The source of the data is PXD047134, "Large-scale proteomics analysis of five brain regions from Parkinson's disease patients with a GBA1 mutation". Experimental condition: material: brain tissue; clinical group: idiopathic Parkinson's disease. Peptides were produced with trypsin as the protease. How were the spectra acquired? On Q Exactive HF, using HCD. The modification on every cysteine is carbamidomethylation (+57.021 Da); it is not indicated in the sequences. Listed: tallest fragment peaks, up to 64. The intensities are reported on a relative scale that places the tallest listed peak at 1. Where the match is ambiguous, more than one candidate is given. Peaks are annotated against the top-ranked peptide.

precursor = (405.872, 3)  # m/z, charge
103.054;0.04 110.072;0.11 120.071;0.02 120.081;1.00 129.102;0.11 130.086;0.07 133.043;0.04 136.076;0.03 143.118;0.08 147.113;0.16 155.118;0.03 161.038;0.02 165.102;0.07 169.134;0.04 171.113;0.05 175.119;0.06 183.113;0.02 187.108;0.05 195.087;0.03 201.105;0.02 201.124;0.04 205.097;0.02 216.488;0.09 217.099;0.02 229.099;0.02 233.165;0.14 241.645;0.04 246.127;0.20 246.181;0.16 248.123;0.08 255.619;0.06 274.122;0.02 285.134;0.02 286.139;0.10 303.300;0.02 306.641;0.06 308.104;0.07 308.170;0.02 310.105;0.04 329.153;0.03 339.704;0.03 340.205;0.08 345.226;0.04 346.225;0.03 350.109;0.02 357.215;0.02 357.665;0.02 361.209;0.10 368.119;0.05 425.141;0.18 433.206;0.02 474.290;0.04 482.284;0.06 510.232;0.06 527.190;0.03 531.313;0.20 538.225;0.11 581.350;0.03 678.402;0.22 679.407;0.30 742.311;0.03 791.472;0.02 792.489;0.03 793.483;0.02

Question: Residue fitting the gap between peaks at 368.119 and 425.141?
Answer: Gap: 57.022 | Match: glycine (G) | Residue mass: 57.021

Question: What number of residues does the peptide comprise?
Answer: 11 residues.

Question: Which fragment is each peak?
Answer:
| m/z | ion |
|---|---|
| 147.113 | y1 |
| 246.181 | y2 |
| 361.209 | y3 |
| 474.290 | y4 |
| 531.313 | y5 |
| 791.472 | y7 |
| 368.119 | b3 |
| 425.141 | b4 |
| 538.225 | b5 |
| 742.311 | b7 |
| 129.102 | y1-H2O |
| 130.086 | y1-NH3 |
| 350.109 | b3-H2O |
| 510.232 | a5 |
| 143.118 | GL-CO internal |
| 171.113 | GL internal |
| 195.087 | HG internal |
| 205.097 | FG internal |
| 286.139 | GLD internal |
| 308.170 | HGL internal |
| 433.206 | FGLD internal |
| 110.072 | imm. H |
| 120.081 | imm. F |

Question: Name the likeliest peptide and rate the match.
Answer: DDHGLFGLDVK, 0.99
Another precursor seems to contribute: LFCIPVHGIR/3 at m/z 404.56, with y1 175.119, y3 345.226, y4 482.284, y5 581.350, y6 678.402